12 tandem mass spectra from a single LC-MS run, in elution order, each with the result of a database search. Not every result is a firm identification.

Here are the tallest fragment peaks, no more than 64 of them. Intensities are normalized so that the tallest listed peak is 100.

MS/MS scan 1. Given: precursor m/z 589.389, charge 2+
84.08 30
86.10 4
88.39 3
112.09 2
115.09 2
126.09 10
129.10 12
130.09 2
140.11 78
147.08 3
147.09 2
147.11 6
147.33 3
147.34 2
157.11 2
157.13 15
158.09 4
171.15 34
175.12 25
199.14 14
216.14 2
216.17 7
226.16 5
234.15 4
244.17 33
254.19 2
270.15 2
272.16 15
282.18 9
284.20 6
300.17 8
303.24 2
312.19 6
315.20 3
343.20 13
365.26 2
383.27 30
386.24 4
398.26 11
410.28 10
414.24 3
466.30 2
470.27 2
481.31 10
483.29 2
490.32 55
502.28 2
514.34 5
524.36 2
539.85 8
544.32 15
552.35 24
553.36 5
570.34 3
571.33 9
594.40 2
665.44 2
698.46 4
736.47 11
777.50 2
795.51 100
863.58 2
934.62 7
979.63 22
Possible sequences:
* VVK(+56.03)PK(+56.03)KAAPK, probability 0.90
Interpreted peaks: y1 (147.11), y2 (244.17), y3 (315.20), y4 (386.24), y5 (514.34), y6 (698.46), y7 (795.51), y7++ (398.26), y8 (979.63), y8++ (490.32), y9++ (539.85), b2 (199.14), b3 (383.27), b7 (863.58), b8 (934.62), y1-H2O (129.10), y1-NH3 (130.09), y2-H2O (226.16), b3-H2O (365.26), a2 (171.15), internal K(+56.03)P-CO (254.19), internal K(+56.03)P (282.18), internal VK(+56.03) (284.20), internal PK(+56.03)K (410.28), internal K(+56.03)PK(+56.03) (466.30), internal PK(+56.03)KA (481.31), internal PK(+56.03)KAA (552.35), internal K(+56.03)PK(+56.03)K (594.40), K-NH3 immonium (84.08)

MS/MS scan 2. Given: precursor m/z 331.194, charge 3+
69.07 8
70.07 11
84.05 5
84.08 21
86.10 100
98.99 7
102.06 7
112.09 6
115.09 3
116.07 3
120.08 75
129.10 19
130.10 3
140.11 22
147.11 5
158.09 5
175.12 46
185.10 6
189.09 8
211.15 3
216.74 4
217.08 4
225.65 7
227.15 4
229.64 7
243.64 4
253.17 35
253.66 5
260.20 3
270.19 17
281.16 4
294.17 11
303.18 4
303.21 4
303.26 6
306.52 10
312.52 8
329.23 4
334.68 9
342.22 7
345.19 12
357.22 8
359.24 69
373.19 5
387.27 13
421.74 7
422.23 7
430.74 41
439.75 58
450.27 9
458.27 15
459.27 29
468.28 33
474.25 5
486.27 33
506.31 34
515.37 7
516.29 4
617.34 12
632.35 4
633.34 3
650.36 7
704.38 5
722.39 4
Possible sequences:
* IRSEFK(+56.03)R, probability 0.90
Interpreted peaks: y1 (175.12), y2 (359.24), y3 (506.31), y3++ (253.66), y5 (722.39), y6++ (439.75), b2 (270.19), b3 (357.22), b4 (486.27), b4++ (243.64), b5 (633.34), y1-NH3 (158.09), y2-NH3 (342.22), y4-H2O (617.34), y5-H2O (704.38), y6-H2O++ (430.74), b2-NH3 (253.17), a3 (329.23), a4 (458.27), internal SE-CO (189.09), internal SE (217.08), internal RSE (373.19), E-H2O immonium (84.05), L/I immonium (86.10), E immonium (102.06), R-NH3 immonium (112.09), F immonium (120.08)

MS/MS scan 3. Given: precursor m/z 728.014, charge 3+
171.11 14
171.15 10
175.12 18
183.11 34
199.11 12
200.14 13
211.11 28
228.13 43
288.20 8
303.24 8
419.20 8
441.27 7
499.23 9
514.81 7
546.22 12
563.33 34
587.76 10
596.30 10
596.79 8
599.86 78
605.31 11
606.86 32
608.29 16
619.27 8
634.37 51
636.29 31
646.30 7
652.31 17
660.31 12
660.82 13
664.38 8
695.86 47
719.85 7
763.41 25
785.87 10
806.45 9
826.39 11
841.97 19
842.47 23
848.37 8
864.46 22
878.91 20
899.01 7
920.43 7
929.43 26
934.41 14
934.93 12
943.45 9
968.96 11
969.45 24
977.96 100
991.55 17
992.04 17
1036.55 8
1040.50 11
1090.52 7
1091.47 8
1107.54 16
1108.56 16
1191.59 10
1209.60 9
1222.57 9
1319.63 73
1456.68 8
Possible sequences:
* LNPTWNHPDQDTEAGFK(+56.03)R, probability 0.80
Interpreted peaks: y1 (175.12), y4 (563.33), y5 (634.37), y6 (763.41), y7 (864.46), y9 (1107.54), y10 (1222.57), y11 (1319.63), y11++ (660.31), y12 (1456.68), y13++ (785.87), y14++ (878.91), y15++ (929.43), y16++ (977.96), y16+++ (652.31), b2 (228.13), y9-NH3 (1090.52), y16-NH3++ (969.45), b2-NH3 (211.11), a2 (200.14), internal PT-CO (171.11), internal PT (199.11), internal NPTW (499.23), internal PTWNH (636.29), y11++ isotope (660.82)

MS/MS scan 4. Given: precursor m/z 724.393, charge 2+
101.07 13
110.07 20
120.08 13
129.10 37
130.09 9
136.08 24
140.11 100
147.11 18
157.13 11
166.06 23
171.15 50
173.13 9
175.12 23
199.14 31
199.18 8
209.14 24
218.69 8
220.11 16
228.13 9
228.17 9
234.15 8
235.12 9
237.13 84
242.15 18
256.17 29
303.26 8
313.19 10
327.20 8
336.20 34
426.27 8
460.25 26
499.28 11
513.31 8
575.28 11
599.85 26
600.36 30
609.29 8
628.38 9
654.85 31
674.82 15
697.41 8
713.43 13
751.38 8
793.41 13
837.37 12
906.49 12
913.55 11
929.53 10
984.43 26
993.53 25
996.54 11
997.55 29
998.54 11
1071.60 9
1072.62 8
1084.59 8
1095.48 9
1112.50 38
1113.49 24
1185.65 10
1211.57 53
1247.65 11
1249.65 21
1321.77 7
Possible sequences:
* VVGAQSLK(+56.03)EM(+15.99)VSK, probability 0.90
Interpreted peaks: y1 (147.11), y2 (234.15), y5 (609.29), y6 (793.41), y7 (906.49), y8 (993.53), y11 (1249.65), b2 (199.14), b3 (256.17), b4 (327.20), y1-H2O (129.10), y1-NH3 (130.09), y8-CH4SO (929.53), y11-CH4SO (1185.65), a2 (171.15), a3 (228.17), Q immonium (101.07)

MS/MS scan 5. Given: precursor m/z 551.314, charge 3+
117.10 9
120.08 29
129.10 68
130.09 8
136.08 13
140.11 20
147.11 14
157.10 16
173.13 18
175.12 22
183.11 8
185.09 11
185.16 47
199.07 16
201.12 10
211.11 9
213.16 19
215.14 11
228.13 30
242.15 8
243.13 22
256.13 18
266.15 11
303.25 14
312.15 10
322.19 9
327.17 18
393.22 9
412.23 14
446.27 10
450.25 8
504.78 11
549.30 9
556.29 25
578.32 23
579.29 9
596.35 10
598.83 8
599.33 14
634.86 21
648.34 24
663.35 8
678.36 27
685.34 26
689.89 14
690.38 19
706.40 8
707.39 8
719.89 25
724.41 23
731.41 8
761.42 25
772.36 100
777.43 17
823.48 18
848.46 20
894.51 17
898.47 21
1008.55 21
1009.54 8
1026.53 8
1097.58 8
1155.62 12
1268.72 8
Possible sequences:
* GVVQLFNAVQK(+56.03)HQK, probability 0.90
Interpreted peaks: y1 (147.11), y3 (412.23), y4 (596.35), y5 (724.41), y6 (823.48), y7 (894.51), y8 (1008.55), y8++ (504.78), y9 (1155.62), y9++ (578.32), y10 (1268.72), y10++ (634.86), b2 (157.10), y1-NH3 (130.09), y5-NH3 (707.39), y11-NH3++ (690.38), a2 (129.10), internal QK(+56.03)H (450.25), F immonium (120.08)

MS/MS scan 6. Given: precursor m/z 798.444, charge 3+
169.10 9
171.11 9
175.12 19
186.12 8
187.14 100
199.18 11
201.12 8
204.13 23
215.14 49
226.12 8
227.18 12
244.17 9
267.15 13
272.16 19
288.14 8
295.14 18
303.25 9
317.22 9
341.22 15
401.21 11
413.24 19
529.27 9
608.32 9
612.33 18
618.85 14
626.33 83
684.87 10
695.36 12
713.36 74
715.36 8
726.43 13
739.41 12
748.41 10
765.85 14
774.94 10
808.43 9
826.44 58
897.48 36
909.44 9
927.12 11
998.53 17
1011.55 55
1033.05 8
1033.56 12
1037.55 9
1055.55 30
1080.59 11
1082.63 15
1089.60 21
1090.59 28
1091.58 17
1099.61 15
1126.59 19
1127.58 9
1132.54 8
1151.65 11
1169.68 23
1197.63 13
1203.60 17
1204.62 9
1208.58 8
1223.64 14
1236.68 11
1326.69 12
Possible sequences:
* TILDK(+56.03)VKLDSPAGTALSPSGHTK at M+1, probability 0.70
* TILDKVK(+56.03)LDSPAGTALSPSGHTK at M+1, probability 0.05
Interpreted peaks, assuming the first: y5 (529.27), y6 (626.33), y7 (713.36), y8 (826.44), y9 (897.48), y10 (998.53), y11 (1055.55), y12 (1126.59), y13 (1223.64), y13++ (612.33), y20++ (1033.05), y21++ (1089.60), b2 (215.14), b10 (1169.68), y6-H2O (608.32), y7-H2O (695.36), y8-H2O (808.43), y21-H2O++ (1080.59), b14-H2O++ (739.41), b15-H2O++ (774.94), a2 (187.14), internal PA (169.10), internal IL-CO (199.18), internal LS (201.12), internal PAG (226.12), internal IL (227.18), internal ALS (272.16), internal LDK(+56.03) (413.24), y20++ isotope (1033.56)

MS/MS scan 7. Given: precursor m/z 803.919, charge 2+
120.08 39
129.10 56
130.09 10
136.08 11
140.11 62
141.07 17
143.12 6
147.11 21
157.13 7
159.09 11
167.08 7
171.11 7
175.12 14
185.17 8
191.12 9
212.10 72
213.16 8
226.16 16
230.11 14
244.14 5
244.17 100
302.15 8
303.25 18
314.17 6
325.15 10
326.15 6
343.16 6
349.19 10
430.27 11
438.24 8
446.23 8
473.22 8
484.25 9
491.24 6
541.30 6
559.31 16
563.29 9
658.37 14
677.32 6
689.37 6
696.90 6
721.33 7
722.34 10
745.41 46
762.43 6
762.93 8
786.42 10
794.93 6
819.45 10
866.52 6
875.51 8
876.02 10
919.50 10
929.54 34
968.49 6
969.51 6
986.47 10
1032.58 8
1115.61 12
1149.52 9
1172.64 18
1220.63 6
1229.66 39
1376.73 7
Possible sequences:
* GTAFGGWK(+56.03)SVESVPK at M+1, probability 0.90
Interpreted peaks: y1 (147.11), y2 (244.17), y4 (430.27), y5 (559.31), y6 (658.37), y7 (745.41), y8 (929.54), y9 (1115.61), y10 (1172.64), y11 (1229.66), y12 (1376.73), b3 (230.11), b7 (677.32), y1-H2O (129.10), y1-NH3 (130.09), y2-H2O (226.16), y5-H2O (541.30), b2-H2O (141.07), b3-H2O (212.10), b6-H2O (473.22), F immonium (120.08), W immonium (159.09)

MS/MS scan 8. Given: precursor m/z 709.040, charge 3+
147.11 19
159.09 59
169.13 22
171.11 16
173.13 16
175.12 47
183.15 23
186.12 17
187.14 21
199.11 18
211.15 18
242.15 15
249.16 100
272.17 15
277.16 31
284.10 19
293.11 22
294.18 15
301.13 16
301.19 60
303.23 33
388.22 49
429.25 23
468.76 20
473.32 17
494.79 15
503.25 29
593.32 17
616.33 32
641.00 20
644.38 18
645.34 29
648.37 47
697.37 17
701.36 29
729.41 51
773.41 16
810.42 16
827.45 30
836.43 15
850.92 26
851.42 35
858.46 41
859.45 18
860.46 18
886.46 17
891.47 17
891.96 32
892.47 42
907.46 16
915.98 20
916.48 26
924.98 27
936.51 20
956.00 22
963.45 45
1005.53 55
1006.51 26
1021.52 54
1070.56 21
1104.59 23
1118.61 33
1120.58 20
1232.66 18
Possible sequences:
* LYEGKTK(+56.03)EVYELLDSPGK, probability 0.65
* LYEGK(+56.03)TKEVYELLDSPGK, probability 0.20
Interpreted peaks, assuming the first: y1 (147.11), y3 (301.19), y4 (388.22), y5 (503.25), y6 (616.33), y7 (729.41), y8 (858.46), y9 (1021.52), y10 (1120.58), y15++ (860.46), y16++ (924.98), y17++ (1006.51), b2 (277.16), b8 (1005.53), b9 (1104.59), y2-H2O (186.12), y16-H2O++ (915.98), y16-NH3++ (916.48), b7-NH3 (859.45), a2 (249.16)

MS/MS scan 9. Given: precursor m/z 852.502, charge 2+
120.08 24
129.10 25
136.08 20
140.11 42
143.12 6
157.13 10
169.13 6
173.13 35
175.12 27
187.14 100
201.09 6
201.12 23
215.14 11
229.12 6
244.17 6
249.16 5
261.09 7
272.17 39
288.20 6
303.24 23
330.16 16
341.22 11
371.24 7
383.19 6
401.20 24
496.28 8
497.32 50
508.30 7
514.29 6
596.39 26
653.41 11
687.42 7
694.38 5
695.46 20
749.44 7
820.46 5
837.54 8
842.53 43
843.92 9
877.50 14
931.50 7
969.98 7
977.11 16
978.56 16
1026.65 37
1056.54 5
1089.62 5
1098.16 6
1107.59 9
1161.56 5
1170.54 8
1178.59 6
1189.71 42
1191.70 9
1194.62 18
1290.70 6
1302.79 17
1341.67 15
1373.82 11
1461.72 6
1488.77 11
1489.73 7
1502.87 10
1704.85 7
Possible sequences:
* TVEALYK(+56.03)FVVPKPR at M+1, probability 0.90
Interpreted peaks: y1 (175.12), y2 (272.17), y4 (497.32), y5 (596.39), y6 (695.46), y7 (842.53), y8 (1026.65), y9 (1189.71), y10 (1302.79), y11 (1373.82), y11++ (687.42), y12 (1502.87), b2 (201.12), b3 (330.16), b4 (401.20), b5 (514.29), b9 (1107.59), b4-H2O (383.19), b5-H2O (496.28), b9-H2O (1089.62), a2 (173.13), internal EA (201.09), internal VE (229.12), F immonium (120.08), Y immonium (136.08)

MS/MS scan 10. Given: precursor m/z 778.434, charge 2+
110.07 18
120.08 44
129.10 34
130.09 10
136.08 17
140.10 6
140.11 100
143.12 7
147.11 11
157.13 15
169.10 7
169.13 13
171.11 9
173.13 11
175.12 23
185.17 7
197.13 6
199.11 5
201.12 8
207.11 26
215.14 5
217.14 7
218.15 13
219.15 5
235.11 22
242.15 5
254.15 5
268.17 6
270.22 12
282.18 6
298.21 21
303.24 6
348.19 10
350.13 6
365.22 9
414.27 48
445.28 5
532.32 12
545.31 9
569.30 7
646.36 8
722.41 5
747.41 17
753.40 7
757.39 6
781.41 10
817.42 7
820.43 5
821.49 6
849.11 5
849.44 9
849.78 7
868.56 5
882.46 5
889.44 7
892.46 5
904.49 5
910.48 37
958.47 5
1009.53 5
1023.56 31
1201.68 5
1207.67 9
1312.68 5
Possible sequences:
* SFLK(+56.03)LYTTMPVAK at M+1, probability 0.90
Interpreted peaks: y1 (147.11), y2 (218.15), y4 (414.27), y5 (545.31), y6 (646.36), y7 (747.41), y8 (910.48), y9 (1023.56), y10 (1207.67), b2 (235.11), b3 (348.19), b4 (532.32), y1-H2O (129.10), y1-NH3 (130.09), y2-NH3 (201.12), y8-H2O (892.46), a2 (207.11), internal VA-CO (143.12), internal PV-CO (169.13), internal VA (171.11), internal PV (197.13), internal PVA (268.17), internal LK(+56.03)-CO (270.22), internal LK(+56.03) (298.21), internal FLK(+56.03) (445.28), F immonium (120.08), Y immonium (136.08)

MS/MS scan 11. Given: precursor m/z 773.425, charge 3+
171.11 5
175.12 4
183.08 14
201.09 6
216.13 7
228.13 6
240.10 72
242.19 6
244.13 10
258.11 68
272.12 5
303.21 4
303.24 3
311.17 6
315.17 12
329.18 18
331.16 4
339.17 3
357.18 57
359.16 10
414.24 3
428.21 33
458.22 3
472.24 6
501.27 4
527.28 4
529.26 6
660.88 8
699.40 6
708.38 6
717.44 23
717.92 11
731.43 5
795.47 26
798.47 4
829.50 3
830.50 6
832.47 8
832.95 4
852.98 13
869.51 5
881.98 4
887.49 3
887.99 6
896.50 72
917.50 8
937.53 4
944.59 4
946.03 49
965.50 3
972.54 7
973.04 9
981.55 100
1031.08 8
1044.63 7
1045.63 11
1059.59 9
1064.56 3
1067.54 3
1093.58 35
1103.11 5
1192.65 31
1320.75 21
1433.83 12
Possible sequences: unassigned

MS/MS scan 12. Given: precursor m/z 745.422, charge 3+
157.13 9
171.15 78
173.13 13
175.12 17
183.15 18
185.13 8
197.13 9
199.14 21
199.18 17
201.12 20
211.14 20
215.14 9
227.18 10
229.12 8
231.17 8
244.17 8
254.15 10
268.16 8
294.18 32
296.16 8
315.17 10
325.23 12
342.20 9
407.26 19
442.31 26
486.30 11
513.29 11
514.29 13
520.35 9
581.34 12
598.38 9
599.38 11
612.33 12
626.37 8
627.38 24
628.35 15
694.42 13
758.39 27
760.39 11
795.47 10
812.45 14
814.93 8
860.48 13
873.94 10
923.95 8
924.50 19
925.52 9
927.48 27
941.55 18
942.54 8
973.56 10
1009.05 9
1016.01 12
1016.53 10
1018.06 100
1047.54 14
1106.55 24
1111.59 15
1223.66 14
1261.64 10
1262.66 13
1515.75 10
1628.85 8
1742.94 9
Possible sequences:
* VVPVRLDLTEK(+56.03)DYEILFK at M+1, probability 0.40
Interpreted peaks: y2 (294.18), y3 (407.26), y4 (520.35), y6 (812.45), y7 (927.48), y8 (1111.59), y16++ (1018.06), b2 (199.14), y16-H2O++ (1009.05), a2 (171.15), internal LDL (342.20), internal PVRLD (581.34), internal PVRLDL (694.42)

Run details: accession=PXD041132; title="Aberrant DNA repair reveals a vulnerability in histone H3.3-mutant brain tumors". The sample under study is from Homo sapiens. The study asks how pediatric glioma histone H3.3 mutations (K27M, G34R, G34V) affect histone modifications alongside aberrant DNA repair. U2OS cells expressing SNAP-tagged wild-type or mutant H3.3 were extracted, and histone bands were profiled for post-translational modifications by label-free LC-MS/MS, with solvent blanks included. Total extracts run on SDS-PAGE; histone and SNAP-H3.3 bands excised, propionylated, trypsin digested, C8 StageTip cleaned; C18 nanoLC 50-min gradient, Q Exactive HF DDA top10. The sample: strain: U2OS; material: cells (histone gel bands from total extract). Enzymatic digestion was performed using trypsin. Recorded with HCD fragmentation (instrument: Q Exactive HF).